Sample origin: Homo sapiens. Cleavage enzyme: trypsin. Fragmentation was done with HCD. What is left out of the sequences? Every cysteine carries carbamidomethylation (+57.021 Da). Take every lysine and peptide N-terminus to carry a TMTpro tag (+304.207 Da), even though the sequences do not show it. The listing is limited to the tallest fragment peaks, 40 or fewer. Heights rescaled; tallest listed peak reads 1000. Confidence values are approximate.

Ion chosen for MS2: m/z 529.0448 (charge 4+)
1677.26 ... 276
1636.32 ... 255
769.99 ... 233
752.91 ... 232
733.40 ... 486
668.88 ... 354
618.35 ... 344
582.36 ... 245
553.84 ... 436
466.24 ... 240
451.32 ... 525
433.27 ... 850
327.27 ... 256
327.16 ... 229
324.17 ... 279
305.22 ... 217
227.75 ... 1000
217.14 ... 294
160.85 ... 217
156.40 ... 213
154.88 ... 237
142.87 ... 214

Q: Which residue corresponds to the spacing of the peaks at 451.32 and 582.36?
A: The two peaks differ by 131.04; this matches methionine (M), residue mass 131.04.

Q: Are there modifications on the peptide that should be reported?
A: Modifications to report: none.

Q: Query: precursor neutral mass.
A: Neutral mass: 2112.150 Da; formula: (m/z − 1.00728) × 4.

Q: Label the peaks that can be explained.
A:
451.32 y(1)+ +K
582.36 y(2)+ +M
553.84 y(7)++
618.35 y(8)++ +E
668.88 y(9)++ +T
733.40 y(10)++ +E
433.27 b(1)+ +Q

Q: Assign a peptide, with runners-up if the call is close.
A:
#1 QSQETEARPSIMK: 0.99

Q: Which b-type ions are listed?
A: b1.